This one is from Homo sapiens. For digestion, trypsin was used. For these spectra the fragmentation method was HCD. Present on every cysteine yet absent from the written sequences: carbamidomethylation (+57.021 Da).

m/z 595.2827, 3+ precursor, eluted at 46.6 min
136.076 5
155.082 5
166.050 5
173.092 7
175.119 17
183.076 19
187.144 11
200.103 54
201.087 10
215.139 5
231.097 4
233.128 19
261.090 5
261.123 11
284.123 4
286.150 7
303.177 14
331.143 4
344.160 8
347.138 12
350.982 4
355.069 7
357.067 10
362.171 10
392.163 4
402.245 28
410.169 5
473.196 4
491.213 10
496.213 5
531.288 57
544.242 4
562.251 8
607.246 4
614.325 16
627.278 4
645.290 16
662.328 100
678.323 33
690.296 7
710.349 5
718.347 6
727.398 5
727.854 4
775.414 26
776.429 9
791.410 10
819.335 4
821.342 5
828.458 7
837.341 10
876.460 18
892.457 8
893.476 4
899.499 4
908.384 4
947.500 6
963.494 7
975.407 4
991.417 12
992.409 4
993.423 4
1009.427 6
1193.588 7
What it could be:
1. AQM[Oxidation]PYTEATIMEVQR (confidence 99%)
Calculated monoisotopic mass: 1782.8281 Da | Precursor error: -1.0 ppm | Neutral mass: 1782.826 Da | Residues the ladder does not order: A1-Q2, P4-E7
Peak annotations: immonium Y (136.076), int AT-H2O (155.082), int AT (173.092), y1 (175.119), b2-NH3 (183.076), int TI-CO (187.144), b2 (200.103), int EA (201.087), int TI (215.139), int TE (231.097), int PY-CO (233.128), int ME (261.090), int PY (261.123), y2-NH3 (286.150), y2 (303.177), int PYT-H2O (344.160), b3 (347.138), int PYT (362.171), y3 (402.245), int PYTE (491.213), y4 (531.288), int PYTEA (562.251), y5 (662.328), b6-H2O (690.296), y12-H2O++ (710.349), y6 (775.414), b7-H2O (819.335), b7 (837.341), y7 (876.460), b8 (908.384), y8 (947.500), b9-H2O (991.417), b9-NH3 (992.409), b9 (1009.427)